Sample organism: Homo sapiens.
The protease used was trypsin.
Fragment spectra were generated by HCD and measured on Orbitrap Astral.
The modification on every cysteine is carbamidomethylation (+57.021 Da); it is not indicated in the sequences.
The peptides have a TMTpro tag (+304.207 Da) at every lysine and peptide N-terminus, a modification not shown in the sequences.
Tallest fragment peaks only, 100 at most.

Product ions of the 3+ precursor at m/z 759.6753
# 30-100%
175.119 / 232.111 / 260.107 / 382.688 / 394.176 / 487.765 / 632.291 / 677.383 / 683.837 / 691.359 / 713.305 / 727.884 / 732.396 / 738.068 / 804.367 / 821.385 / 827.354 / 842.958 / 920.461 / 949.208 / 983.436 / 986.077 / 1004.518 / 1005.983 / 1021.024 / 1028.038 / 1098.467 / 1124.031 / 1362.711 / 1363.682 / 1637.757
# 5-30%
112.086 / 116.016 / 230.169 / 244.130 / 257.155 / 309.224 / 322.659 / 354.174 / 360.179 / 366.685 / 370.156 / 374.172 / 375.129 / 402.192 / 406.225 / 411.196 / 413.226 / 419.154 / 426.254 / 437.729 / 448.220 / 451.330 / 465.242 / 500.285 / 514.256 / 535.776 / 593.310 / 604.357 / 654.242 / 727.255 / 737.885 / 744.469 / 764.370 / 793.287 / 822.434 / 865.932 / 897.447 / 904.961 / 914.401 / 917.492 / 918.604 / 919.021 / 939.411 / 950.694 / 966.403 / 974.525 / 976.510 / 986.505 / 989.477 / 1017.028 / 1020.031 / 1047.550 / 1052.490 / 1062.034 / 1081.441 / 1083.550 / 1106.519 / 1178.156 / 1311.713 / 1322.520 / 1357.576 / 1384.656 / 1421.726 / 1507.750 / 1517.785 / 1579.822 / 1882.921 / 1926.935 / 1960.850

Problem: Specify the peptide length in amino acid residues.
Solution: 17 residues.

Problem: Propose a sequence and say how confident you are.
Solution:
- CQNGGVCVDGVNTYNCR [99%]

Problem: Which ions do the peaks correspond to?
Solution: 1098.47 (y9); 804.37 (b5-NH3); 827.35 (y6); 821.39 (b5); 983.44 (y8); 713.31 (y5); 920.46 (b6); 175.12 (y1); 593.31 (b2); 112.09 (R-NH3 immonium); 966.40 (y8-NH3); 465.24 (b1); 764.37 (b4); 1357.58 (y11); 1081.44 (y9-NH3)